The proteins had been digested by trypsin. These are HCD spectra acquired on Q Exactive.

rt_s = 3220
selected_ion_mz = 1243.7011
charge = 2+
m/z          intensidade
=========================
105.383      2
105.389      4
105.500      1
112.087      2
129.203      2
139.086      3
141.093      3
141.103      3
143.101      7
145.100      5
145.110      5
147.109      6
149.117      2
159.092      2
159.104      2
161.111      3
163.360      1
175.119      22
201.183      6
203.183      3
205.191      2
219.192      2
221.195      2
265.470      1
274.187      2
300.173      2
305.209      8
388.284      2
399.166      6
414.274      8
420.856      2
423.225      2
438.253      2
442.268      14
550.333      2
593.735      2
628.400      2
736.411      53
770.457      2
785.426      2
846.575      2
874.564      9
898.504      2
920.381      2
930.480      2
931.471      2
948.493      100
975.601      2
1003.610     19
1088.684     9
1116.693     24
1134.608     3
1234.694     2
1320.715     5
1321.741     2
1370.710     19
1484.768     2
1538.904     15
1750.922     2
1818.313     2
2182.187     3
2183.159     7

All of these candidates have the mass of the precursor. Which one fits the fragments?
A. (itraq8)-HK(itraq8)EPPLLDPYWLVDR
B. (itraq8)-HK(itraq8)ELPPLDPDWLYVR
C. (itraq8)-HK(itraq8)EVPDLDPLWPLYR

B, peptide (itraq8)-HK(itraq8)ELPPLDPDWLYVR.

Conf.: 99%
Peak assignments: 112.087: imm. R-NH3 | 159.092: imm. W | 175.119: y1 | 274.187: y2 | 305.209: tag ion | 399.166: internal PDW | 414.274: a1 | 423.225: internal PPLD | 442.268: b1 | 550.333: y4 | 736.411: y5 | 846.575: a2 | 874.564: b2 | 930.480: y7-H2O | 931.471: y7-NH3 | 948.493: y7 | 975.601: a3 | 1003.610: b3 | 1116.693: b4 | 1234.694: prec-H2O(2+) | 1370.710: y11 | 1538.904: b8